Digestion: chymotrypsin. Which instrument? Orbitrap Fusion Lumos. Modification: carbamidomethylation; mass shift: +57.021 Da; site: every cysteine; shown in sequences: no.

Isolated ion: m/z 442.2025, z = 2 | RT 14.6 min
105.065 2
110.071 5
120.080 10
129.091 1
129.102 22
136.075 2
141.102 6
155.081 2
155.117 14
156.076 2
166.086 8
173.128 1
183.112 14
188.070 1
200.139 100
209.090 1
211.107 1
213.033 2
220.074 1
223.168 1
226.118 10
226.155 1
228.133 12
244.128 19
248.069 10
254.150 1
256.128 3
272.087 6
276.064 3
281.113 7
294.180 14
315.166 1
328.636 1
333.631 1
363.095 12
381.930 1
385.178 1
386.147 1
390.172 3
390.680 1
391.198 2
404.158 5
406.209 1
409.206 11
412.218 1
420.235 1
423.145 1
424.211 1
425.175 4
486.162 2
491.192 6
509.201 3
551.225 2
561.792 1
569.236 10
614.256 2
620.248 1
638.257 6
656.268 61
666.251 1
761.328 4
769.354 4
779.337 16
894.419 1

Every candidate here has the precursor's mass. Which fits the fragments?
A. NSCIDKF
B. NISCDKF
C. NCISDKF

The answer is B.

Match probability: 99%
Explained peaks: imm. F at 120.08; y1 at 166.09; a2 at 200.14; b2-NH3 at 211.11; int. SC-CO at 220.07; b2 at 228.13; int. DK at 244.13; int. SC at 248.07; int. CD at 276.06; y2 at 294.18; b3 at 315.17; y5 2+ at 328.64; int. SCD at 363.10; y6 2+ at 385.18; y3-H2O at 391.20; int. CDK at 404.16; y3 at 409.21; int. SCDK at 491.19; y4-H2O at 551.23; y4 at 569.24; y5-H2O at 638.26; y5 at 656.27; y6 at 769.35